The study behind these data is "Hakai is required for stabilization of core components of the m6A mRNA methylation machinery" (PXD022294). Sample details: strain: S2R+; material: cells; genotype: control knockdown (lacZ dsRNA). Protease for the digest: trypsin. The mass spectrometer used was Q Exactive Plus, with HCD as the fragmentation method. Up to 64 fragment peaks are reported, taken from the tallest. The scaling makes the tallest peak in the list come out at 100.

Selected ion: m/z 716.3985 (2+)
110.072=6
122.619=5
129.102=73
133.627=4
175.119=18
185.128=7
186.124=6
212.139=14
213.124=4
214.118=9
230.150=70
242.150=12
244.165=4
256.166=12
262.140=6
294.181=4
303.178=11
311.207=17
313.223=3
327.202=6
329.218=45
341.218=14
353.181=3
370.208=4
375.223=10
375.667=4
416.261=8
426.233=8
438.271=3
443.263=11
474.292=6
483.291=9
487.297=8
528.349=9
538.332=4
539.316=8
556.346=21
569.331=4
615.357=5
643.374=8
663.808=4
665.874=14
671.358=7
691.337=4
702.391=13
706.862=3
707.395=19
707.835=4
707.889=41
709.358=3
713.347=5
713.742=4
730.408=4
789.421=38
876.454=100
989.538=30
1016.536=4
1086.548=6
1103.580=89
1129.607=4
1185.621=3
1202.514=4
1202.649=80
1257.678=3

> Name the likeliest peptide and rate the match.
{"TKVNLSSSQAIQR": "99%"}

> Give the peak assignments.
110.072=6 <unknown>
122.619=5 <unknown>
129.102=73 <unknown>
133.627=4 <unknown>
175.119=18 <y1>
185.128=7 <int(AI)>
186.124=6 <int(VN-CO)>
212.139=14 <b2-H2O>
213.124=4 <b2-NH3>
214.118=9 <int(VN)>
230.150=70 <b2>
242.150=12 <int(IQ)>
244.165=4 <unknown>
256.166=12 <unknown>
262.140=6 <unknown>
294.181=4 <unknown>
303.178=11 <y2>
311.207=17 <b3-H2O>
313.223=3 <unknown>
327.202=6 <int(VNL)>
329.218=45 <b3>
341.218=14 <unknown>
353.181=3 <unknown>
370.208=4 <unknown>
375.223=10 <unknown>
375.667=4 <unknown>
416.261=8 <y3>
426.233=8 <b4-NH3>
438.271=3 <unknown>
443.263=11 <b4>
474.292=6 <unknown>
483.291=9 <unknown>
487.297=8 <y4>
528.349=9 <a5>
538.332=4 <b5-H2O>
539.316=8 <b5-NH3>
556.346=21 <b5>
569.331=4 <unknown>
615.357=5 <y5>
643.374=8 <b6>
663.808=4 <unknown>
665.874=14 <y12 2+>
671.358=7 <unknown>
691.337=4 <unknown>
702.391=13 <y6>
706.862=3 <unknown>
707.395=19 <precursor-H2O 2+>
707.835=4 <unknown>
707.889=41 <precursor-NH3 2+>
709.358=3 <unknown>
713.347=5 <unknown>
713.742=4 <unknown>
730.408=4 <b7>
789.421=38 <y7>
876.454=100 <y8>
989.538=30 <y9>
1016.536=4 <b10>
1086.548=6 <y10-NH3>
1103.580=89 <y10>
1129.607=4 <unknown>
1185.621=3 <y11-NH3>
1202.514=4 <unknown>
1202.649=80 <y11>
1257.678=3 <b12>

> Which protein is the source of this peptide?
Cytoplasmic FMR1-interacting protein (Cyfip, Q9VF87), residues 886 to 898 (other genes whose proteins hold it: 1).

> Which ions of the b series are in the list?
b2, b3, b4, b5, b6, b7, b10 and b12.

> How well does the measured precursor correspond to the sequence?
A theoretical m/z of 716.3993 puts the error at -1.2 ppm.

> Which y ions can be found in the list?
y1, y2, y3, y4, y5, y6, y7, y8, y9, y10, y11 and y12.